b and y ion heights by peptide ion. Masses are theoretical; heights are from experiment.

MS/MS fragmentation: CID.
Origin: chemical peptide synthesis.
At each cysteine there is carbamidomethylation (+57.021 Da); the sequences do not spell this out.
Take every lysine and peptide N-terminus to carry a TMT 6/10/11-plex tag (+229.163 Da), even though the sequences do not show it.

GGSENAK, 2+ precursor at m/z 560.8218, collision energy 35
ion at 287.19, 20 (b1)
ion at 344.21, 17 (b2)
ion at 376.28, 100 (y1)
ion at 417.73, 2 (y6^2+)
ion at 431.25, 33 (b3)
ion at 447.31, 51 (y2)
ion at 560.29, 2 (b4)
ion at 674.33, 54 (b5)
ion at 690.40, 26 (y4)
ion at 745.37, 47 (b6)
ion at 777.43, 19 (y5)
ion at 834.45, 34 (y6)

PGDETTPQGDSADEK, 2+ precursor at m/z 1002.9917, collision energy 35
ion at 376.28, 21 (y1)
ion at 384.24, 3 (b2)
ion at 499.27, 99 (b3)
ion at 505.32, 81 (y2)
ion at 539.76, 5 (y8^2+)
ion at 620.35, 7 (y3)
ion at 628.31, 23 (b4)
ion at 691.38, 4 (y4)
ion at 729.36, 11 (b5)
ion at 778.41, 100 (y5)
ion at 811.37, 1 (y13^2+)
ion at 830.41, 40 (b6)
ion at 893.44, 4 (y6)
ion at 927.46, 3 (b7)
ion at 950.46, 24 (y7)
ion at 1055.52, 8 (b8)
ion at 1078.52, 3 (y8)
ion at 1112.54, 9 (b9)
ion at 1175.57, 79 (y9)
ion at 1227.57, 55 (b10)
ion at 1276.62, 13 (y10)
ion at 1314.60, 2 (b11)
ion at 1377.67, 9 (y11)
ion at 1385.64, 4 (b12)
ion at 1500.67, 45 (b13)
ion at 1506.71, 47 (y12)
ion at 1629.71, 15 (b14)

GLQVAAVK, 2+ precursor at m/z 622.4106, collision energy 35
ion at 287.19, 23 (b1)
ion at 376.28, 84 (y1)
ion at 400.28, 34 (b2)
ion at 475.34, 50 (y2)
ion at 528.33, 100 (b3)
ion at 546.38, 54 (y3)
ion at 617.42, 28 (y4)
ion at 627.40, 26 (b4)
ion at 698.44, 48 (b5)
ion at 716.49, 44 (y5)
ion at 769.48, 56 (b6)
ion at 844.55, 32 (y6)
ion at 868.55, 44 (b7)
ion at 957.63, 10 (y7)

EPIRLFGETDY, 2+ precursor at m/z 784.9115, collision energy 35
ion at 359.21, 10 (b1)
ion at 493.31, 2 (b6^2+)
ion at 521.82, 2 (b7^2+)
ion at 569.35, 2 (b3)
ion at 586.34, 13 (b8^2+)
ion at 636.86, 4 (b9^2+)
ion at 694.37, 100 (b10^2+)
ion at 725.45, 2 (b4)
ion at 985.60, 1 (b6)
ion at 1000.47, 1 (y8)
ion at 1171.67, 2 (b8)
ion at 1210.61, 17 (y10)

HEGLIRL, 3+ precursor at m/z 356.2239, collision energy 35
ion at 132.10, 3 (y1)
ion at 184.12, 20 (b1^2+)
ion at 201.15, 1 (y3^2+)
ion at 248.64, 41 (b2^2+)
ion at 257.69, 8 (y4^2+)
ion at 277.15, 50 (b3^2+)
ion at 286.20, 1 (y5^2+)
ion at 288.20, 52 (y2)
ion at 333.69, 19 (b4^2+)
ion at 367.23, 100 (b1)
ion at 390.23, 2 (b5^2+)
ion at 401.29, 63 (y3)
ion at 468.28, 5 (b6^2+)
ion at 496.27, 5 (b2)
ion at 514.37, 26 (y4)
ion at 553.29, 19 (b3)
ion at 571.39, 43 (y5)
ion at 666.38, 3 (b4)
ion at 700.44, 8 (y6)

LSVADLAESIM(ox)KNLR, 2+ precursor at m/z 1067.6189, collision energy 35
ion at 710.41, 29 (y10^2+)
ion at 715.42, 100 (b5)
ion at 828.50, 14 (b6)
ion at 899.54, 29 (b7)
ion at 1028.58, 43 (b8)
ion at 1106.66, 14 (y7)
ion at 1419.82, 29 (y10)

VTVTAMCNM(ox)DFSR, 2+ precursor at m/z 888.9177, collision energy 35
ion at 329.24, 50 (b1)
ion at 409.22, 100 (y3)
ion at 430.29, 50 (b2)
ion at 529.35, 50 (b3)
ion at 630.40, 50 (b4)
ion at 701.44, 100 (b5)
ion at 832.48, 50 (b6)
ion at 1248.48, 50 (y10)
ion at 1368.62, 100 (b10)
ion at 1448.60, 100 (y12)

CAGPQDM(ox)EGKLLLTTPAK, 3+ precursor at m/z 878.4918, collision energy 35
ion at 376.28, 17 (y1)
ion at 544.37, 100 (y3)
ion at 645.41, 33 (y4)
ion at 743.37, 50 (b5)
ion at 746.46, 67 (y5)
ion at 750.50, 50 (y10^2+)
ion at 774.88, 33 (b10^2+)
ion at 815.02, 17 (y11^2+)
ion at 831.42, 50 (b11^2+)
ion at 859.55, 83 (y6)
ion at 887.97, 50 (b12^2+)
ion at 944.51, 67 (b13^2+)
ion at 946.05, 33 (y13^2+)
ion at 972.63, 33 (y7)
ion at 995.03, 33 (b14^2+)
ion at 1045.55, 33 (b15^2+)
ion at 1085.71, 17 (y8)
ion at 1122.64, 17 (y17^2+)

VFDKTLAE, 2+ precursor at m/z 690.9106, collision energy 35
ion at 329.24, 14 (b1)
ion at 474.80, 13 (b4^2+)
ion at 476.31, 7 (b2)
ion at 525.32, 43 (b5^2+)
ion at 526.79, 14 (y7^2+)
ion at 581.87, 100 (b6^2+)
ion at 591.33, 77 (b3)
ion at 617.38, 91 (b7^2+)
ion at 790.49, 64 (y5)
ion at 905.51, 9 (y6)
ion at 1052.58, 23 (y7)

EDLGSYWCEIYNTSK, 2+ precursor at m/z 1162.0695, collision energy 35
ion at 359.21, 17 (b1)
ion at 376.28, 32 (y1)
ion at 463.31, 20 (y2)
ion at 474.24, 100 (b2)
ion at 564.36, 21 (y3)
ion at 587.32, 28 (b3)
ion at 644.35, 31 (b4)
ion at 678.40, 49 (y4)
ion at 715.35, 2 (y9^2+)
ion at 731.38, 34 (b5)
ion at 796.88, 4 (y10^2+)
ion at 840.40, 4 (y11^2+)
ion at 841.46, 87 (y5)
ion at 868.91, 8 (y12^2+)
ion at 894.44, 42 (b6)
ion at 925.45, 2 (y13^2+)
ion at 954.55, 56 (y6)
ion at 1080.52, 50 (b7)
ion at 1083.59, 46 (y7)
ion at 1240.55, 21 (b8)
ion at 1243.62, 65 (y8)
ion at 1369.59, 64 (b9)
ion at 1429.70, 52 (y9)
ion at 1482.68, 55 (b10)
ion at 1592.76, 28 (y10)
ion at 1645.74, 26 (b11)
ion at 1679.79, 13 (y11)
ion at 1736.82, 35 (y12)
ion at 1759.78, 24 (b12)
ion at 1849.90, 37 (y13)
ion at 1860.83, 7 (b13)
ion at 1947.86, 7 (b14)
ion at 1964.93, 14 (y14)

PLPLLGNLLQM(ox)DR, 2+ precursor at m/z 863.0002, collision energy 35
ion at 440.31, 67 (b2)
ion at 650.44, 17 (b4)
ion at 763.53, 33 (b5)
ion at 820.55, 33 (b6)
ion at 962.47, 33 (y8)
ion at 1160.76, 17 (b9)
ion at 1285.69, 100 (y11)
ion at 1550.88, 17 (b12)

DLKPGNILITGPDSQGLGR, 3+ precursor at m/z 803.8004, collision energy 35
ion at 345.22, 6 (y3)
ion at 402.25, 2 (y4)
ion at 408.27, 11 (b3^2+)
ion at 415.21, 2 (y8^2+)
ion at 443.72, 1 (y9^2+)
ion at 458.28, 1 (b2)
ion at 485.31, 1 (b5^2+)
ion at 494.25, 2 (y10^2+)
ion at 530.30, 1 (y5)
ion at 542.33, 35 (b6^2+)
ion at 598.87, 56 (b7^2+)
ion at 617.34, 37 (y6)
ion at 655.42, 100 (b8^2+)
ion at 711.96, 74 (b9^2+)
ion at 732.36, 3 (y7)
ion at 762.48, 37 (b10^2+)
ion at 790.99, 16 (b11^2+)
ion at 815.54, 5 (b3)
ion at 829.42, 17 (y8)
ion at 839.52, 1 (b12^2+)
ion at 886.44, 28 (y9)
ion at 897.03, 31 (b13^2+)
ion at 940.55, 1 (b14^2+)
ion at 969.61, 2 (b5)
ion at 976.56, 2 (y17^2+)
ion at 987.49, 38 (y10)
ion at 1004.58, 2 (b15^2+)
ion at 1033.10, 13 (y18^2+)
ion at 1083.66, 2 (b6)
ion at 1089.63, 2 (b17^2+)
ion at 1100.57, 21 (y11)
ion at 1118.14, 5 (b18^2+)
ion at 1196.74, 2 (b7)
ion at 1213.65, 12 (y12)
ion at 1309.82, 1 (b8)
ion at 1326.74, 1 (y13)
ion at 1422.91, 3 (b9)
ion at 1594.85, 4 (y16)